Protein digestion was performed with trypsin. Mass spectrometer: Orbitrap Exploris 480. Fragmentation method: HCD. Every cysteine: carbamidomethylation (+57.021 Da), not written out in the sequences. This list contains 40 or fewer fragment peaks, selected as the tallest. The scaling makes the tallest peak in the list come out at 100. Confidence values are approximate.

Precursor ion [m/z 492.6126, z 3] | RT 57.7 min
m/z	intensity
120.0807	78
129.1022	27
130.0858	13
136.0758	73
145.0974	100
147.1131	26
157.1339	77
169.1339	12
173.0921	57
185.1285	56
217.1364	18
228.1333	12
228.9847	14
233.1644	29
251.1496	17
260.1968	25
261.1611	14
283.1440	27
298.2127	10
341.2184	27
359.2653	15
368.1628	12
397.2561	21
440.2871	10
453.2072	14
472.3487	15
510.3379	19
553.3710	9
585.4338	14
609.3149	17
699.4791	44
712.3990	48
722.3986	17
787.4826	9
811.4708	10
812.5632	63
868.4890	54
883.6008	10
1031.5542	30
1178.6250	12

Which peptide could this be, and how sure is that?
IAIFYGVSDIHLK
Confidence in the match: very strong, 99%

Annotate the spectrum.
120.0807 = F immonium | 129.1022 = y1-H2O | 130.0858 = y1-NH3 | 136.0758 = Y immonium | 147.1131 = y1 | 157.1339 = a2 | 185.1285 = b2 | 233.1644 = int(IF-CO) | 251.1496 = int(IH) | 260.1968 = y2 | 261.1611 = int(IF) | 298.2127 = b3 | 368.1628 = int(FYG) | 397.2561 = y3 | 453.2072 = int(SDIH) | 510.3379 = y4 | 712.3990 = y6 | 811.4708 = y7 | 868.4890 = y8 | 1031.5542 = y9 | 1178.6250 = y10